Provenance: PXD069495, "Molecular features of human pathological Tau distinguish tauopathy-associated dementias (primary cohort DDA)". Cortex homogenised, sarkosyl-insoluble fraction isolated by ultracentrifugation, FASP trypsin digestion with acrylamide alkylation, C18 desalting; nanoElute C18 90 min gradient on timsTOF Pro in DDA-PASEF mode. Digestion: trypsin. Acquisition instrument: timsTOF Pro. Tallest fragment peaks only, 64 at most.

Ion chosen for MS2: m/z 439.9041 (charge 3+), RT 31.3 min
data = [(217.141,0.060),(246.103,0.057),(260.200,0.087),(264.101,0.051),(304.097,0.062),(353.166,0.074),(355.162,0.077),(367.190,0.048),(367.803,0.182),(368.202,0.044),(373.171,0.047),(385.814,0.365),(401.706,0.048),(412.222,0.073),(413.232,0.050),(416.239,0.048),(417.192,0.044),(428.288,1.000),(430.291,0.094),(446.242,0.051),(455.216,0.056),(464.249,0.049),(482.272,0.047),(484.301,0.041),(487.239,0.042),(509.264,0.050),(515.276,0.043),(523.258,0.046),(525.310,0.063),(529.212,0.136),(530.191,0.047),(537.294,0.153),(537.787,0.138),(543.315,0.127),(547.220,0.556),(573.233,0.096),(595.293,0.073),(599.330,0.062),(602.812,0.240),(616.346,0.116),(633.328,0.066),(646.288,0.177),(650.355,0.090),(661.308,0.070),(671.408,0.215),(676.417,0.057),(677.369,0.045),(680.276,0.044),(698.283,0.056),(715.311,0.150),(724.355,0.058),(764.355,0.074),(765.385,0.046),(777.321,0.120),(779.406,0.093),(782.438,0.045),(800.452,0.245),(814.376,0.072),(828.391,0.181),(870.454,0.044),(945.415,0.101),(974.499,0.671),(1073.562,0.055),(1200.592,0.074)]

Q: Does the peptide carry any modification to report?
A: Yes - propionamide on C4.

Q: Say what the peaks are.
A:
y2+ 260.200
y4+ 428.288
y5+ 543.315
y6+ 671.408
y7+ 800.452
y8+ 974.499
y9+ 1073.562
y9++ 537.294
y10++ 602.812
y5-H2O+ 525.310
y7-H2O+ 782.438
internal EKD-H2O 355.162
internal EKD 373.171
internal KDPA 412.222
internal C(+71.04)EKD 547.220

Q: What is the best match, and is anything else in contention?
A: IMVC(+71.04)EKDPALK (high)

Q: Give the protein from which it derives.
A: Ciliary neurotrophic factor receptor subunit alpha (CNTFR, P26992), residues 151 to 161.

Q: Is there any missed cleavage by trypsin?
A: It contains 1, located after K6.

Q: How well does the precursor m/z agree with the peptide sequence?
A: The calculated value is m/z 439.9017, and the resulting error is +5.5 ppm.